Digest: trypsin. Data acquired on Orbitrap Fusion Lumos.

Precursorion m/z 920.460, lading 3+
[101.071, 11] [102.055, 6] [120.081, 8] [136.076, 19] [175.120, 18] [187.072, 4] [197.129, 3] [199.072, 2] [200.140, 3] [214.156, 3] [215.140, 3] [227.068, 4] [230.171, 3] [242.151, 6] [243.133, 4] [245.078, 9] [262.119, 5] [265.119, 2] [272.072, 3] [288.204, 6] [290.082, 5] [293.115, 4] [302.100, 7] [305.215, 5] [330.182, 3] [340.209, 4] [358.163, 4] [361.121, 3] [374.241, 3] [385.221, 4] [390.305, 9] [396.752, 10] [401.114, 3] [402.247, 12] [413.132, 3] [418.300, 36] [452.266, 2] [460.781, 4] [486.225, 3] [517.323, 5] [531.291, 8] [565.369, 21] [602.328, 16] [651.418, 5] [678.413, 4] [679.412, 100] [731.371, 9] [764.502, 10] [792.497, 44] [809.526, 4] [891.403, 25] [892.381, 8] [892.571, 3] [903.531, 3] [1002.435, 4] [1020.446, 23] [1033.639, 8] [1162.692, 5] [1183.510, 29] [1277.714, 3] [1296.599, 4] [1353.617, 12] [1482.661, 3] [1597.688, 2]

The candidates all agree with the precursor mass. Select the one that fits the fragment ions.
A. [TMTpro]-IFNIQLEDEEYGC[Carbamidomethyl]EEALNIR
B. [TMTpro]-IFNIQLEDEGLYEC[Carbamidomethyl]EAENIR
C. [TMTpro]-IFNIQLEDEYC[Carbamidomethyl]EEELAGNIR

B, peptide [TMTpro]-IFNIQLEDEGLYEC[Carbamidomethyl]EAENIR. Matched ions (b and y): 13 for A, 20 for B and 13 for C.

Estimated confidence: 99%
Labelled peaks:
101.071: immonium Q
102.055: immonium E
120.081: immonium F
136.076: immonium Y
175.120: y1
187.072: int EG
214.156: int IQ-CO
215.140: int LE-CO
227.068: int ED-H2O
242.151: int IQ
243.133: int LE
245.078: int ED
262.119: int FN
265.119: int YE-CO
272.072: int EC[Carbamidomethyl]-H2O
288.204: y2
290.082: int EC[Carbamidomethyl]
293.115: int YE
302.100: int DEG
305.215: tag ion
358.163: int LED
361.121: int C[Carbamidomethyl]EA
385.221: y3-NH3
390.305: a1
402.247: y3
418.300: b1
486.225: int QLED
531.291: y4
565.369: b2
602.328: y5
651.418: a3
679.412: b3
731.371: y6
764.502: a4
792.497: b4
891.403: y7
903.531: b5-NH3
1002.435: y8-H2O
1020.446: y8
1033.639: b6
1162.692: b7
1183.510: y9
1277.714: b8
1296.599: y10
1353.617: y11
1482.661: y12
1597.688: y13